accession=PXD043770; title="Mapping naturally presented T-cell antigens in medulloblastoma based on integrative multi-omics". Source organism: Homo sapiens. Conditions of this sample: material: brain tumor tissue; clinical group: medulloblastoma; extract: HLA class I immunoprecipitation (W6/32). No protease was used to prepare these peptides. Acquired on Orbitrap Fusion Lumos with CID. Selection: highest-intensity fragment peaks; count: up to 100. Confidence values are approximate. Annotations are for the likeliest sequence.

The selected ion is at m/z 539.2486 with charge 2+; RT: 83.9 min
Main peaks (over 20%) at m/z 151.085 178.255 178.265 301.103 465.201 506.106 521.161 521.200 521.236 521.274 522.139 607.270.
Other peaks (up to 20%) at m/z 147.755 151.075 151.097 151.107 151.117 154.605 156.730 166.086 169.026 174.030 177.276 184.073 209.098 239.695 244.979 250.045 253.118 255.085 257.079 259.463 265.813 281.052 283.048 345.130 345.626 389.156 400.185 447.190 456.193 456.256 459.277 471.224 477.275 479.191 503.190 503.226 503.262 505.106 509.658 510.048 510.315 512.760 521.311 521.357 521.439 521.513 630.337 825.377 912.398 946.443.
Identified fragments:
166.09: y1+
253.12: y2+
400.19: y3+
471.22: y4+
607.27: b5+
825.38: b7+
912.40: b8+
Top candidate: SYLNEAFSF (very likely)
Modified residues: none
Chemical formula: C51H68N10O16
Calculated mass: 1076.4815 Da
Error: +1.1 ppm
Matched intensity: 10%
Taxon: Homo sapiens
Observed mass: 1076.483 Da
Order not shown by the fragments: S1-E5